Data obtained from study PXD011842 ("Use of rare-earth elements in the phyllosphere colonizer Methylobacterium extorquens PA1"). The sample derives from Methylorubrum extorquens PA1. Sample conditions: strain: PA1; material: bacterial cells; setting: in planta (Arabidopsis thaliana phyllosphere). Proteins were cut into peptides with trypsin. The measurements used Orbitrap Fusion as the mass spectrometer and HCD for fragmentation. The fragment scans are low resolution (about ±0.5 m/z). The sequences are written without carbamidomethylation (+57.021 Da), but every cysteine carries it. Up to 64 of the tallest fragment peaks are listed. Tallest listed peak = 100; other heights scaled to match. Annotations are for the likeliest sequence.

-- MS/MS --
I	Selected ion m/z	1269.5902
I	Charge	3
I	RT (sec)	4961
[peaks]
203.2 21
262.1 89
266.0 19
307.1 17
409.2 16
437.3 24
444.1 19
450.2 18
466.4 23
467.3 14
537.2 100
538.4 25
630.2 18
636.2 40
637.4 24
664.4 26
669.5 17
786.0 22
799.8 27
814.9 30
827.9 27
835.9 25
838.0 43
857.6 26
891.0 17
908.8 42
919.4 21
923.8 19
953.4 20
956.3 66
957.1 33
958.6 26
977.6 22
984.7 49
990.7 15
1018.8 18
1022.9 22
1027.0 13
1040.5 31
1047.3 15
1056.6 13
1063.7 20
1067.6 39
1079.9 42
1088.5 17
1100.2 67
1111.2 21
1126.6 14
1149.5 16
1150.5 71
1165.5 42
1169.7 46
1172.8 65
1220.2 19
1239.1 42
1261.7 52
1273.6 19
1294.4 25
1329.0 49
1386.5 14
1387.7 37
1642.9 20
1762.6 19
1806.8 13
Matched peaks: 262.1 is y2 +SR, 409.2 is y3 +F, 466.4 is y4 +G, 537.2 is y5 +A, 636.2 is y6 +V, 977.6 is y9 +QNV, 956.3 is y18²⁺, 1100.2 is y21²⁺ +NSS, 990.7 is y19-H2O²⁺, 444.1 is b5-H2O, 1149.5 is y11 or y22²⁺
Top hit: ATSDSSTSSGQNWLSVNSSPTNTGYQATQNVVAGFSR (confidence 90%)
PTMs: none; Monoisotopic mass: 3805.7416 Da; Matched intensity: 25%; Bonds covered: 8 of 36; Protein match: Flagellin (TK0001_5657, A0A2N9AY27); Location: 121-157; Measured neutral mass: 3805.749 Da; Residues the ladder does not order: A1-V16, N17-S19, P20-T28, Q29-V31, S36-R37